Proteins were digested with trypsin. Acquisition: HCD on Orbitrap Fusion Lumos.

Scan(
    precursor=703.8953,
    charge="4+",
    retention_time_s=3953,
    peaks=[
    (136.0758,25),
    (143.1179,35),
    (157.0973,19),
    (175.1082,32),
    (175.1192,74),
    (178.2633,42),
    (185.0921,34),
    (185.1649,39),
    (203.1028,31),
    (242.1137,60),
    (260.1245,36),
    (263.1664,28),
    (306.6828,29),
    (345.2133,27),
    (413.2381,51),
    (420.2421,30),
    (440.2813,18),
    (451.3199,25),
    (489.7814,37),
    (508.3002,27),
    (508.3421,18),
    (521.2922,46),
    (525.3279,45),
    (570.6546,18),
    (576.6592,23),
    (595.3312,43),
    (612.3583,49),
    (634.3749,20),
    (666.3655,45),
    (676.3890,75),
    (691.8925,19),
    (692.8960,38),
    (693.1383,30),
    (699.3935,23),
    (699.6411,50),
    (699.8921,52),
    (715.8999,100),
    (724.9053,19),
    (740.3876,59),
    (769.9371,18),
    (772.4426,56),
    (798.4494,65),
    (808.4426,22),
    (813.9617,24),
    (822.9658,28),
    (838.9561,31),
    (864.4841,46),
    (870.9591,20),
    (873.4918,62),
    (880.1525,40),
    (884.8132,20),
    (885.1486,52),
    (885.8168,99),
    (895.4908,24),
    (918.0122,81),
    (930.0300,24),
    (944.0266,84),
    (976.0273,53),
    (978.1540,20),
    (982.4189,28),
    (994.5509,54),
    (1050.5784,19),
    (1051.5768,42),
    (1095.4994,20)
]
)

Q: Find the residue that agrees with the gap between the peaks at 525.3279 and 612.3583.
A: Observed difference: 87.0304. Matching residue: serine (S). Residue mass: 87.0320.

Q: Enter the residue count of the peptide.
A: 23 residues in total.

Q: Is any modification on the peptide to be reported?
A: Yes, this peptide has a TMTpro tag on the N-terminus.

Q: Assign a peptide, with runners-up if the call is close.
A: [+304.2071]-DTLTSRPAQGVITTLENVSPPRR
Certainty: confident, 99%

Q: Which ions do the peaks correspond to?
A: 175.1192: y1 | 525.3279: y4 | 263.1664: y4++ | 612.3583: y5 | 306.6828: y5++ | 413.2381: y7++ | 691.8925: y12++ | 769.9371: y14++ | 918.0122: y17++ | 798.4494: y22+++ | 420.2421: b1 | 521.2922: b2 | 634.3749: b3 | 489.7814: b6++ | 666.3655: b10++ | 715.8999: b11++ | 772.4426: b12++ | 822.9658: b13++ | 873.4918: b14++ | 930.0300: b15++ | 994.5509: b16++ | 1051.5768: b17++ | 880.1525: b22+++ | 508.3002: y4-NH3 | 595.3312: y5-NH3 | 808.4426: y7-NH3 | 1050.5784: y9-NH3 | 813.9617: b13-H2O++ | 864.4841: b14-H2O++ | 699.3935: prec-H2O++++ | 699.6411: prec-NH3++++ | 157.0973: GV internal | 175.1082: TT-CO internal | 185.0921: SP internal | 203.1028: TT internal | 699.8921: prec-NH3++++ isotope

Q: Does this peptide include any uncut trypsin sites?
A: 1 in total, after R22.

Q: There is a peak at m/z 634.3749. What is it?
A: Assignment for m/z 634.3749: b3, i.e. the first 3 residues (DTL), charge 1+.

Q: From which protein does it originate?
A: Fibronectin (Fn1, P11276), residues 1887 to 1909.

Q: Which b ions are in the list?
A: b1, b2, b3, b6, b10, b11, b12, b13, b14, b15, b16, b17 and b22.